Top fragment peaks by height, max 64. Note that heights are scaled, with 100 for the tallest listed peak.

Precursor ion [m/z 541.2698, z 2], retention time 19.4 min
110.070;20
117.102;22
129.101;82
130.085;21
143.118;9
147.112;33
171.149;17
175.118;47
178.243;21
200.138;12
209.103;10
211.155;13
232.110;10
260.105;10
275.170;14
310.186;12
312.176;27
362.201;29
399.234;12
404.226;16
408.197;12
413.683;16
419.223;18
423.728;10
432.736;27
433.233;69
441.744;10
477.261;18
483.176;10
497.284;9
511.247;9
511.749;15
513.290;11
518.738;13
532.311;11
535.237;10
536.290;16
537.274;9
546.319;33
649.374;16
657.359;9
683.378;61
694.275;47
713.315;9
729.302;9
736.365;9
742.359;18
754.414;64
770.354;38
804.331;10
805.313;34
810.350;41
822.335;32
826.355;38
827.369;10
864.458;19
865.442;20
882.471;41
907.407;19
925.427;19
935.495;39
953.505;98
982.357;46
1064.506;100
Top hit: RVPC(+57.02)QEHR, 90%
Modifications: carbamidomethylation on C4
Calculated mass: 1080.5247 Da
Matched intensity: 16%
Backbone bonds with an ion: 5 of 7
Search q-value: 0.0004
Protein: Uncharacterized protein (g.11475, A0A1B6G8X8)
Neutral mass: 1080.525 Da
Order taken from the database: C4-E6
Marked peaks: [(110.07, "imm(H)"), (175.12, "y1"), (312.18, "y2"), (413.68, "y6++"), (729.30, "y5"), (742.36, "a6"), (770.35, "b6"), (826.36, "y6"), (907.41, "b7"), (925.43, "y7")]
Another precursor seems to contribute: VC(+57.02)QC(+57.02)DGGGTK, charge 2, m/z 541.22; its peaks: y1 147.11, b2 260.11, y4 362.20, y5 419.22, y7 694.28, y8 822.34

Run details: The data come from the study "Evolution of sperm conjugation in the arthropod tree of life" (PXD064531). Experimental condition: organism: Cuerna striata; material: spermatostyles (pooled from several males); extract: SDS-PAGE gel slice, in-gel tryptic digest; fraction: gel slice 4. Proteins were subjected to digestion with trypsin. The spectra were recorded on Orbitrap Fusion Lumos.